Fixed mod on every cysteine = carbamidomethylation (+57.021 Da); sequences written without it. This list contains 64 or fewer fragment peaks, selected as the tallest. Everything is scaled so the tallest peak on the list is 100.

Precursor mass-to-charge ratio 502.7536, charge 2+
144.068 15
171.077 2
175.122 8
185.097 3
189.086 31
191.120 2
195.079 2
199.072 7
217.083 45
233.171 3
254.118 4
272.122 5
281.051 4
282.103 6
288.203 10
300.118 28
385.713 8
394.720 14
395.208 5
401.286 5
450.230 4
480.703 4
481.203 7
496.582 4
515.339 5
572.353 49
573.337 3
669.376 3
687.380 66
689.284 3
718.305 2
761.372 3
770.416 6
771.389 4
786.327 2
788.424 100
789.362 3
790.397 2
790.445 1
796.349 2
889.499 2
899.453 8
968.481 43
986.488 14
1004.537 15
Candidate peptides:
1. DTTDGNLLR - 0.99
Bonds covered: 7 of 8; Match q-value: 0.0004; Neutral mass: 1003.493 Da
Explained peaks: 175.12 [y1]; 288.20 [y2]; 401.29 [y3]; 515.34 [y4]; 572.35 [y5]; 687.38 [y6]; 788.42 [y7]; 394.72 [y7++]; 217.08 [b2]; 669.38 [y6-H2O]; 770.42 [y7-H2O]; 771.39 [y7-NH3]; 385.71 [y7-H2O++]; 199.07 [b2-H2O]; 300.12 [b3-H2O]; 189.09 [a2]

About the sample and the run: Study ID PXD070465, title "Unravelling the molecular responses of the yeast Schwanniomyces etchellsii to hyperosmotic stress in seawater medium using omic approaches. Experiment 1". The sample: organism: Schwanniomyces etchellsii; strain: CECT 11406; material: yeast cells. Digestion enzyme: trypsin. Tandem mass spectra were obtained on TripleTOF 6600+.